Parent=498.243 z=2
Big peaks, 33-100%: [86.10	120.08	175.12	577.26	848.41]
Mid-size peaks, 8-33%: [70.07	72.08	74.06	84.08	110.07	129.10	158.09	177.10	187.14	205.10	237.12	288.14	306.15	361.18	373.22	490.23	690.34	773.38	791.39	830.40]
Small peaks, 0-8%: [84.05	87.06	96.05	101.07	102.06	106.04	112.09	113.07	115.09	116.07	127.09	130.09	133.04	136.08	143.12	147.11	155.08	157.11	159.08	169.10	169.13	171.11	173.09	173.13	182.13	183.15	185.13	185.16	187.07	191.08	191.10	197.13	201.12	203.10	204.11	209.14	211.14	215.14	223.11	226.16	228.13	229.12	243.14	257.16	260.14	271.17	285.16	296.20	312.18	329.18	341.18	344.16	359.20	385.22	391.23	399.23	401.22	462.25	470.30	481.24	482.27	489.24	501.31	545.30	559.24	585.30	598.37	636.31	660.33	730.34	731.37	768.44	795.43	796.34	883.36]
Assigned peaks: y1 = 175.12, y3 = 361.18, y4 = 490.23, y5 = 577.26, y6 = 690.34, y7 = 791.39, y8 = 848.41, b2 = 205.10, b3 = 306.15, y1-H2O = 157.11, y1-NH3 = 158.09, y3-NH3 = 344.16, y5-H2O = 559.24, y7-H2O = 773.38, y8-H2O = 830.40, b3-H2O = 288.14, b4-H2O = 401.22, a2 = 177.10, parent-H2O++ = 489.24, GT internal = 159.08, LS-CO internal = 173.13, EG internal = 187.07, TL-CO internal = 187.14, TL-H2O internal = 197.13, LS internal = 201.12, TL internal = 215.14, T immonium = 74.06, E-H2O immonium = 84.05, L/I immonium = 86.10, E immonium = 102.06, R-NH3 immonium = 112.09, F immonium = 120.08
Top candidate: FGTLSEGER
Probability: 99%
Calculated mass: 994.4720 Da | Backbone bonds with an ion: 7 of 8 | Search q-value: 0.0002 | Protein match: ABC transporter ATP-binding protein YlmA (ylmA2, A0ABY3Z927) | Protein positions: 147-155 | Organism: Streptomyces rimosus | Neutral mass: 994.471 Da | Order not fixed by the main ion series: G7-E8

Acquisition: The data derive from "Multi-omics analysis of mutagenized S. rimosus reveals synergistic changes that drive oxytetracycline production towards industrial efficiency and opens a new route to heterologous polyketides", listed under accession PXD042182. The biological material was derived from Streptomyces rimosus subsp. rimosus. The sample: material: cells. Digestion: trypsin. MS instrument: Q Exactive HF. Multiply charged fragments may be listed at their singly charged m/z, since the data were charge-deconvoluted.